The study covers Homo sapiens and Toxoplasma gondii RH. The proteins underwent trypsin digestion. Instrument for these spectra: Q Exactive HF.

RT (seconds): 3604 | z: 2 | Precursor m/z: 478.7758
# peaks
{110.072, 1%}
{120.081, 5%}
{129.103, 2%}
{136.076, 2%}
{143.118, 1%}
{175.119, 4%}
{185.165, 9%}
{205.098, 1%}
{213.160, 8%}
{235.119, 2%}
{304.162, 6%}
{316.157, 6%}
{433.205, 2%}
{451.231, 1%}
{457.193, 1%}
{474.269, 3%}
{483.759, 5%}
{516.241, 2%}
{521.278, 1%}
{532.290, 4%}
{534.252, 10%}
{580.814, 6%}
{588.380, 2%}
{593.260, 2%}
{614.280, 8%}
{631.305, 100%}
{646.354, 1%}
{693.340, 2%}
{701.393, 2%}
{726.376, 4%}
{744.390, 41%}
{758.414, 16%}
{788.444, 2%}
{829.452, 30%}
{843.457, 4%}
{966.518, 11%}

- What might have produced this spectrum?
  1) LVIPTEER (very strong)

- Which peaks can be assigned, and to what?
  y1 175.119; a2 185.165; b2 213.160; y2 304.162; y5^2 316.157; y3 433.205; internal PTEE 457.193; y4-H2O 516.241; y4 534.252; y5-NH3 614.280; y5 631.305; y6-H2O 726.376; y6 744.390; y7 843.457

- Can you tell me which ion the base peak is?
  Identity of m/z 631.305: y5 - the last 5 residues (PTEER), charge 1+.

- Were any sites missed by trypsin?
  It has none.